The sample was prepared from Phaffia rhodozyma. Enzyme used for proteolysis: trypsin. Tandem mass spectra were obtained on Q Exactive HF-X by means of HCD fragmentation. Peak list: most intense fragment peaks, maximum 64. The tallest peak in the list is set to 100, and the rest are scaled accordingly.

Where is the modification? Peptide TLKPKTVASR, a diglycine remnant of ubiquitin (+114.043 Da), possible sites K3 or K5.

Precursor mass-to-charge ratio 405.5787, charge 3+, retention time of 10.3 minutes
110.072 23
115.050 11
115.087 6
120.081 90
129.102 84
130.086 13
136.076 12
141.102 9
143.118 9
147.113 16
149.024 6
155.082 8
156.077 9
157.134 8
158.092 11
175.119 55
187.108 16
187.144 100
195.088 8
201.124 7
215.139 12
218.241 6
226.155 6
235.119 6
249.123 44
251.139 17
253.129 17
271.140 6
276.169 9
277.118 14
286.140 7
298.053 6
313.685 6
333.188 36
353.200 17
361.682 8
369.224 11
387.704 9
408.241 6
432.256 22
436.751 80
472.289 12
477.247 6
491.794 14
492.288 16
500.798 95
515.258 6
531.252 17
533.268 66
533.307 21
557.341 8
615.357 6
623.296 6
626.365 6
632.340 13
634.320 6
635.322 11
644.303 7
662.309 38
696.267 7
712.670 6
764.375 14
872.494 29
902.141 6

Agreement with y7++ at 436.751 and y7 at 872.494 is found for K5 but not for K3. It sits on K5: TLKPK[GG]TVASR.

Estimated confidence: high, 99%
Explained peaks:
- 187.144: a2
- 500.798: y8++
- 436.751: y7++
- 175.119: y1
- 333.188: y3
- 872.494: y7
- 432.256: y4
- 533.307: y5
- 492.288: y8-NH3++
- 491.794: y8-H2O++
- 215.139: b2
- 158.092: y1-NH3
- 557.341: y9++